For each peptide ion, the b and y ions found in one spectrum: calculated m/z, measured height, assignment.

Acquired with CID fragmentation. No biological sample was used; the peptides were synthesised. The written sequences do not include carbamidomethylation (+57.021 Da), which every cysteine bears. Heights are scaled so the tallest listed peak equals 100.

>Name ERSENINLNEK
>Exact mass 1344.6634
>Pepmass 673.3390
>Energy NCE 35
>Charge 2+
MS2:
276.155 / 10 "y2", 286.151 / 5 "b2", 309.166 / 1 "y5^2+",
365.180 / 1 "b6^2+", 373.183 / 20 "b3", 390.198 / 24 "y3",
422.201 / 3 "b7^2+", 422.730 / 3 "y7^2+", 478.743 / 6 "b8^2+",
487.251 / 4 "y8^2+", 502.226 / 15 "b4", 503.282 / 20 "y4",
535.765 / 4 "b9^2+", 600.286 / 37 "b10^2+", 608.818 / 100 "y10^2+",
616.269 / 19 "b5", 617.325 / 32 "y5", 729.353 / 40 "b6",
730.409 / 20 "y6", 843.396 / 47 "b7", 844.452 / 35 "y7",
956.480 / 54 "b8", 973.495 / 8 "y8", 1060.527 / 13 "y9",
1070.522 / 39 "b9", 1199.565 / 41 "b10", 1216.628 / 1 "y10"
$$$$

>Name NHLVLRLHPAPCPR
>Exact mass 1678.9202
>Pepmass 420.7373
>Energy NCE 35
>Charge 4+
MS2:
175.119 / 5 "y1", 183.100 / 1 "b3^2+", 245.154 / 1 "b6^3+",
252.109 / 4 "b2", 265.131 / 56 "y4^2+", 272.172 / 7 "y2",
289.176 / 1 "b5^2+", 300.650 / 1 "y5^2+", 316.501 / 1 "y8^3+",
328.535 / 4 "b8^3+", 349.176 / 36 "y6^2+", 360.886 / 1 "b9^3+",
365.193 / 3 "b3", 367.227 / 2 "b6^2+", 368.535 / 1 "y9^3+",
384.565 / 73 "b10^3+", 406.229 / 6 "y10^3+", 432.202 / 5 "y3",
439.252 / 2 "y11^3+", 464.262 / 1 "b4", 470.259 / 7 "b12^3+",
474.248 / 1 "y8^2+", 476.947 / 13 "y12^3+", 492.299 / 69 "b8^2+",
502.610 / 2 "b13^3+", 522.633 / 5 "y13^3+", 529.255 / 100 "y4",
540.825 / 4 "b9^2+", 552.298 / 2 "y9^2+", 576.343 / 22 "b10^2+",
577.346 / 17 "b5", 600.292 / 2 "y5", 608.840 / 1 "y10^2+",
658.374 / 1 "y11^2+", 697.345 / 1 "y6", 704.885 / 1 "b12^2+",
733.447 / 1 "b6", 753.412 / 1 "b13^2+", 783.446 / 1 "y13^2+",
834.404 / 1 "y7", 846.531 / 1 "b7", 983.590 / 1 "b8"
$$$$

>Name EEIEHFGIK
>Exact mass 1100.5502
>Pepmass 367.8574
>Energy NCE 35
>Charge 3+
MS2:
147.113 / 1 "y1", 159.113 / 1 "y3^2+", 232.647 / 1 "y4^2+",
259.092 / 1 "b2", 260.197 / 1 "y2", 301.176 / 20 "y5^2+",
317.218 / 4 "y3", 319.643 / 1 "b5^2+", 365.698 / 1 "y6^2+",
372.177 / 1 "b3", 393.177 / 1 "b6^2+", 421.688 / 1 "b7^2+",
422.240 / 100 "y7^2+", 464.287 / 4 "y4", 478.230 / 1 "b8^2+",
486.761 / 1 "y8^2+", 501.219 / 1 "b4", 601.346 / 1 "y5",
638.278 / 1 "b5", 842.368 / 1 "b7"
$$$$

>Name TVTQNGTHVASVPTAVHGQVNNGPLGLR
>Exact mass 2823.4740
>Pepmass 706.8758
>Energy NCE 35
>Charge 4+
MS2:
201.123 / 1 "b2", 278.184 / 1 "y5^2+", 288.203 / 1 "y2",
302.171 / 1 "b3", 306.695 / 1 "y6^2+", 345.224 / 1 "y3",
420.204 / 1 "b8^2+", 421.230 / 1 "y12^3+", 430.230 / 1 "b4",
454.253 / 1 "y13^3+", 458.309 / 1 "y4", 469.738 / 2 "b9^2+",
470.272 / 2 "y9^2+", 477.932 / 1 "y14^3+", 505.257 / 3 "b10^2+",
511.615 / 1 "y15^3+", 534.301 / 1 "y10^2+", 543.966 / 20 "y16^3+",
544.273 / 20 "b5", 548.773 / 4 "b11^2+", 555.361 / 2 "y5",
562.812 / 2 "y11^2+", 567.629 / 1 "b17^3+", 576.988 / 2 "y17^3+",
586.636 / 1 "b18^3+", 598.307 / 7 "b12^2+", 601.294 / 1 "b6",
605.999 / 1 "y18^3+", 612.383 / 1 "y6", 629.322 / 1 "b19^3+",
629.678 / 1 "y19^3+", 631.342 / 2 "y12^2+", 662.345 / 2 "b20^3+",
662.701 / 2 "y20^3+", 680.876 / 1 "y13^2+", 697.357 / 3 "b14^2+",
700.359 / 1 "b21^3+", 716.394 / 1 "y14^2+", 726.426 / 1 "y7",
738.373 / 1 "b22^3+", 761.077 / 5 "y23^3+", 766.918 / 1 "y15^2+",
782.410 / 1 "b16^2+", 789.732 / 1 "b24^3+", 815.445 / 100 "y16^2+",
827.426 / 1 "b25^3+", 839.401 / 1 "b8", 840.469 / 2 "y8",
841.777 / 9 "y25^3+", 846.433 / 1 "b26^3+", 850.939 / 1 "b17^2+",
864.979 / 2 "y17^2+", 879.450 / 1 "b18^2+", 908.483 / 16 "y27^3+",
908.495 / 16 "y18^2+", 938.469 / 1 "b9", 939.537 / 1 "y9",
943.479 / 1 "b19^2+", 944.013 / 10 "y19^2+", 993.014 / 1 "b20^2+",
993.548 / 2 "y20^2+", 1009.506 / 1 "b10", 1050.035 / 1 "b21^2+",
1067.596 / 1 "y10", 1096.538 / 1 "b11", 1112.601 / 1 "y22^2+",
1124.617 / 1 "y11", 1135.567 / 1 "b23^2+", 1141.112 / 1 "y23^2+",
1184.094 / 1 "b24^2+", 1195.607 / 2 "b12", 1261.676 / 1 "y12"
$$$$

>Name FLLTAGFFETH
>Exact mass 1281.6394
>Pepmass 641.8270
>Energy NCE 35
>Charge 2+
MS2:
257.124 / 2 "y2", 261.160 / 30 "b2", 369.166 / 1 "y6^2+",
374.244 / 12 "b3", 386.167 / 5 "y3", 404.685 / 1 "y7^2+",
455.209 / 1 "y8^2+", 475.292 / 12 "b4", 511.751 / 23 "y9^2+",
533.235 / 18 "y4", 546.329 / 29 "b5", 568.293 / 2 "y10^2+",
603.350 / 6 "b6", 680.304 / 16 "y5", 737.325 / 100 "y6",
750.419 / 7 "b7", 808.362 / 50 "y7", 897.487 / 4 "b8",
909.410 / 72 "y8", 1022.494 / 66 "y9", 1026.530 / 2 "b9",
1127.577 / 1 "b10", 1135.578 / 1 "y10"
$$$$

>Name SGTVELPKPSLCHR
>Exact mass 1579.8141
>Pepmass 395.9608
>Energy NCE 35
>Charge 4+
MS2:
145.061 / 7 "b2", 156.593 / 1 "y2^2+", 158.074 / 1 "y3^3+",
175.119 / 3 "y1", 236.608 / 4 "y3^2+", 246.108 / 3 "b3",
257.131 / 3 "y6^3+", 293.150 / 1 "y4^2+", 312.178 / 14 "y2",
332.180 / 13 "y8^3+", 345.177 / 1 "b4", 369.875 / 100 "y9^3+",
385.192 / 19 "y6^2+", 406.729 / 1 "b8^2+", 412.889 / 14 "y10^3+",
445.912 / 74 "y11^3+", 449.240 / 5 "y7^2+", 455.256 / 2 "b9^2+",
469.575 / 9 "b13^3+", 472.209 / 12 "y3", 474.219 / 6 "b5",
479.594 / 73 "y12^3+", 497.766 / 50 "y8^2+", 498.601 / 35 "y13^3+",
498.772 / 35 "b10^2+", 554.308 / 23 "y9^2+", 555.314 / 7 "b11^2+",
587.304 / 1 "b6", 618.830 / 42 "y10^2+", 635.329 / 1 "b12^2+",
668.364 / 4 "y11^2+", 672.325 / 1 "y5", 684.356 / 1 "b7",
747.398 / 1 "y13^2+", 769.377 / 4 "y6", 897.472 / 1 "y7",
996.536 / 1 "b10"
$$$$

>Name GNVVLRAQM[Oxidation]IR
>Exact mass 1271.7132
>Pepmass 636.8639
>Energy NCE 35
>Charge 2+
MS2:
271.140 / 23 "b3", 288.203 / 15 "y2", 370.208 / 9 "b4",
435.238 / 7 "y3", 452.263 / 4 "y7^2+", 483.293 / 8 "b5",
493.266 / 14 "b9^2+", 501.797 / 4 "y8^2+", 551.332 / 11 "y9^2+",
563.297 / 20 "y4", 608.353 / 100 "y10^2+", 639.394 / 4 "b6",
710.431 / 15 "b7", 790.435 / 4 "y6", 838.489 / 21 "b8",
903.519 / 2 "y7", 985.525 / 36 "b9", 1002.588 / 1 "y8",
1098.609 / 40 "b10", 1101.656 / 1 "y9"
$$$$

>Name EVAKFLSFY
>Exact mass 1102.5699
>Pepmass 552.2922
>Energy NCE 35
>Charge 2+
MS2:
182.081 / 43 "y1", 229.118 / 6 "b2", 288.163 / 1 "b5^2+",
300.155 / 2 "b3", 329.150 / 59 "y2", 388.221 / 1 "b7^2+",
416.182 / 100 "y3", 428.250 / 2 "b4", 438.237 / 10 "y7^2+",
461.755 / 35 "b8^2+", 487.771 / 1 "y8^2+", 529.266 / 24 "y4",
575.319 / 1 "b5", 676.334 / 58 "y5", 688.403 / 15 "b6",
775.435 / 11 "b7", 804.429 / 16 "y6", 875.466 / 25 "y7",
922.503 / 24 "b8", 974.535 / 1 "y8"
$$$$

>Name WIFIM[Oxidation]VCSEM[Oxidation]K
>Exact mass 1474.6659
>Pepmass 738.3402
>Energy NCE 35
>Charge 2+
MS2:
294.148 / 4 "y2", 300.171 / 13 "b2", 385.165 / 1 "y6^2+",
423.191 / 3 "y3", 447.239 / 19 "b3", 458.682 / 3 "y7^2+",
510.223 / 21 "y4", 515.224 / 1 "y8^2+", 560.323 / 10 "b4",
588.759 / 23 "y9^2+", 645.301 / 3 "y10^2+", 670.253 / 25 "y5",
707.359 / 14 "b5", 769.322 / 25 "y6", 806.427 / 16 "b6",
916.357 / 42 "y7", 966.458 / 18 "b7", 1029.441 / 30 "y8",
1053.490 / 3 "b8", 1176.510 / 100 "y9", 1182.532 / 7 "b9",
1289.594 / 1 "y10", 1329.568 / 6 "b10"
$$$$